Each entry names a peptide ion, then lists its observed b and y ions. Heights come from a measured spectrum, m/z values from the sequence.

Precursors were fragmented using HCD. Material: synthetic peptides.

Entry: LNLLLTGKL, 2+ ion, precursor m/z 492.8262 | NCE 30
871.561 = 24 [y8]
757.518 = 44 [y7]
644.434 = 43 [y6]
531.350 = 62 [y5]
454.302 = 10 [b4]
418.266 = 39 [y4]
341.218 = 44 [b3]
317.218 = 20 [y3]
260.197 = 10 [y2]
228.134 = 100 [b2]
132.102 = 22 [y1]

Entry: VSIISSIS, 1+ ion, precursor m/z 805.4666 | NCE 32
619.366 = 3 [y6]
587.340 = 11 [b6]
506.282 = 9 [y5]
500.308 = 17 [b5]
413.276 = 60 [b4]
393.198 = 9 [y4]
306.166 = 6 [y3]
300.192 = 100 [b3]
219.134 = 20 [y2]
187.108 = 29 [b2]

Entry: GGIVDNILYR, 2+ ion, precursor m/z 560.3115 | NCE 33
892.489 = 76 [y7]
793.420 = 100 [y6]
678.393 = 37 [y5]
669.357 = 1 [b7]
564.350 = 12 [y4]
556.273 = 1 [b6]
503.290 = 1 [y8^2+]
451.266 = 26 [y3]
446.748 = 2 [y7^2+]
442.230 = 3 [b5]
338.182 = 19 [y2]
327.203 = 4 [b4]
228.134 = 42 [b3]
175.119 = 15 [y1]

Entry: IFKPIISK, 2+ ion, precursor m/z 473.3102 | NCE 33
832.529 = 28 [y7]
712.476 = 2 [b6]
685.461 = 47 [y6]
599.392 = 5 [b5]
557.366 = 100 [y5]
486.307 = 2 [b4]
460.313 = 4 [y4]
389.255 = 2 [b3]
347.229 = 22 [y3]
343.234 = 7 [y6^2+]
279.186 = 3 [y5^2+]
261.160 = 10 [b2]
234.145 = 22 [y2]
147.113 = 34 [y1]

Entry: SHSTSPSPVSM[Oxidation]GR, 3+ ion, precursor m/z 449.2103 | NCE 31
749.361 = 6 [y7]
684.295 = 32 [b7]
662.329 = 84 [y6]
597.263 = 2 [b6]
565.276 = 45 [y5]
500.210 = 89 [b5]
466.208 = 100 [y4]
423.711 = 2 [y8^2+]
413.178 = 9 [b4]
391.177 = 6 [b8^2+]
379.176 = 6 [y3]
375.184 = 2 [y7^2+]
342.651 = 6 [b7^2+]
331.668 = 80 [y6^2+]
312.130 = 14 [b3]
299.135 = 9 [b6^2+]
233.608 = 2 [y4^2+]
232.140 = 5 [y2]
225.098 = 43 [b2]
175.119 = 3 [y1]

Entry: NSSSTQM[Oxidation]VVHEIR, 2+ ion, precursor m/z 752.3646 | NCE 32
1302.647 = 11 [y11]
1215.615 = 17 [y10]
1128.583 = 16 [y9]
1087.484 = 4 [b10]
1027.535 = 23 [y8]
899.477 = 30 [y7]
851.356 = 7 [b8]
695.343 = 15 [y12^2+]
653.373 = 69 [y5]
651.827 = 22 [y11^2+]
608.311 = 14 [y10^2+]
605.253 = 5 [b6]
564.795 = 12 [y9^2+]
554.305 = 100 [y4]
417.246 = 43 [y3]
289.114 = 7 [b3]
288.203 = 65 [y2]
202.082 = 63 [b2]
175.119 = 30 [y1]

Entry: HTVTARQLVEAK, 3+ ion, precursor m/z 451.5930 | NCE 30
1015.589 = 9 [y9]
608.356 = 82 [y11^2+]
603.833 = 36 [b11^2+]
568.315 = 68 [b10^2+]
557.833 = 40 [y10^2+]
510.267 = 3 [b5]
508.298 = 9 [y9^2+]
503.793 = 38 [b9^2+]
454.259 = 46 [b8^2+]
446.261 = 15 [y4]
397.717 = 15 [b7^2+]
347.193 = 11 [y3]
338.182 = 3 [b3]
239.114 = 54 [b2]
218.150 = 86 [y2]
147.113 = 100 [y1]